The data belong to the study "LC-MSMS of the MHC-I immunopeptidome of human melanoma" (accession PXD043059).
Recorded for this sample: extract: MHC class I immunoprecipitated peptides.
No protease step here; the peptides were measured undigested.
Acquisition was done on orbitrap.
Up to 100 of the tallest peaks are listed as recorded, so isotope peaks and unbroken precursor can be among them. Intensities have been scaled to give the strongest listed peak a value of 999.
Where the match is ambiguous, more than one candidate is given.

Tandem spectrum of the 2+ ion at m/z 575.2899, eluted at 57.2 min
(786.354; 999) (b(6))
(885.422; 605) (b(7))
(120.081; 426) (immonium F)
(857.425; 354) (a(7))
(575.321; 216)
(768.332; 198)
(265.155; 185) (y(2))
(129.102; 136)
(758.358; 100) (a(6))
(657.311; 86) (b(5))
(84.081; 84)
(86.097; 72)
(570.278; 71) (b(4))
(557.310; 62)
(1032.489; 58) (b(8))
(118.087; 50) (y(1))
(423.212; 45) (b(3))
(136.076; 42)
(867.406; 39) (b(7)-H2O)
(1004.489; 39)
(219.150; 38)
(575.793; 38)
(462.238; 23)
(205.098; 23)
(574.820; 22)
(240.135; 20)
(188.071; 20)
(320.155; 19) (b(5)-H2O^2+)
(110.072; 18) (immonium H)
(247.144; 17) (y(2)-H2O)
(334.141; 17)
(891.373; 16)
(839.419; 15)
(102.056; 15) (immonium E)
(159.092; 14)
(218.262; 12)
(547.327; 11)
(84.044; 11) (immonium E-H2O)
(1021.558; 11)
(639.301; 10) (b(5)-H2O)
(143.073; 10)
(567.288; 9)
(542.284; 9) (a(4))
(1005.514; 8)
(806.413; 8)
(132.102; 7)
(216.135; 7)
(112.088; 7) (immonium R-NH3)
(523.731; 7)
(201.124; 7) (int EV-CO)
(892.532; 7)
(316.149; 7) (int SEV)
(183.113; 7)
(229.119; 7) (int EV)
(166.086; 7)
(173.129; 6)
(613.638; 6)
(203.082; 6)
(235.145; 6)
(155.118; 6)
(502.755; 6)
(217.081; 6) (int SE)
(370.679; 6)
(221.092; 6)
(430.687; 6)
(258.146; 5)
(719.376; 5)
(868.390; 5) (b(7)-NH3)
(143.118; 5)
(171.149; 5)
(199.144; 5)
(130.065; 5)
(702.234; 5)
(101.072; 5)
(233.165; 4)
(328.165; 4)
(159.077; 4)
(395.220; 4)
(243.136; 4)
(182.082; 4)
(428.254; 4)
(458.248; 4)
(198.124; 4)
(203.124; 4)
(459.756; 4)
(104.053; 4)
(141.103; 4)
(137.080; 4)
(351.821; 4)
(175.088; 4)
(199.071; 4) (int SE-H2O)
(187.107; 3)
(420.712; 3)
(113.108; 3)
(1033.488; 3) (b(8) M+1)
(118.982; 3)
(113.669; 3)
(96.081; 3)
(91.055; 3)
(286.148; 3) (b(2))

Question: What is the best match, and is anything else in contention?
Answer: REHFSEVFV
How sure: 99%

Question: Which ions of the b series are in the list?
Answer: b2, b3, b4, b5, b6, b7 and b8.

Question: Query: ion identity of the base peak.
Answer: m/z 786.354 is assigned as b(6), that is, the first 6 residues (REHFSE), charge 1+.

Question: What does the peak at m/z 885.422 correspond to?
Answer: Assignment for m/z 885.422: b(7), i.e. the first 7 residues (REHFSEV), charge 1+.